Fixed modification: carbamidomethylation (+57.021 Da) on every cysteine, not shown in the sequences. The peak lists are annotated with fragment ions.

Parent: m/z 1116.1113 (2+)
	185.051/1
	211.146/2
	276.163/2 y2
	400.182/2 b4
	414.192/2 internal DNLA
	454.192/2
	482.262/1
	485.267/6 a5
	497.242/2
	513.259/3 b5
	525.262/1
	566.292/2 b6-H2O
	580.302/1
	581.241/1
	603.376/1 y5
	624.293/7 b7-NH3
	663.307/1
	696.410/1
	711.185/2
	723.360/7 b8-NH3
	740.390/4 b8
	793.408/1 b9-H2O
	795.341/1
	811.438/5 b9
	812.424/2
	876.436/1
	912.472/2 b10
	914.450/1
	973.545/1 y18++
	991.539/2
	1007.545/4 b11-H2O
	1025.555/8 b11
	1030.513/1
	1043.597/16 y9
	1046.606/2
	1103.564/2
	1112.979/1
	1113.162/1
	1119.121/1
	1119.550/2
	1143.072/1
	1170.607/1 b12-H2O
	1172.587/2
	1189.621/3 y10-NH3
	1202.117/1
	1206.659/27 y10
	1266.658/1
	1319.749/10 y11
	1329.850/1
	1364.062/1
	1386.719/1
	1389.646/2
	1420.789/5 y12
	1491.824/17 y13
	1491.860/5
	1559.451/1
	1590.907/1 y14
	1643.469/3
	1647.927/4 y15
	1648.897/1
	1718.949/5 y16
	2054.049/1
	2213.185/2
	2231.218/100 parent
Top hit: AVDNLAGVATLYPETITLITR [99%]
Mods: none
Monoisotopic mass: 2230.2209 Da
Precursor error: -5.8 ppm
Explained intensity: 81%
Bonds covered: 12 of 20
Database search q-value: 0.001
Taxon: Halobacterium salinarum
Precursor neutral mass: 2230.208 Da

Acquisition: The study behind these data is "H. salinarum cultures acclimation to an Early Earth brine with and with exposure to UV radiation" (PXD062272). The sample material stems from Halobacterium salinarum NRC-1. Proteolytic enzyme: trypsin. The mass spectrometer was maXis.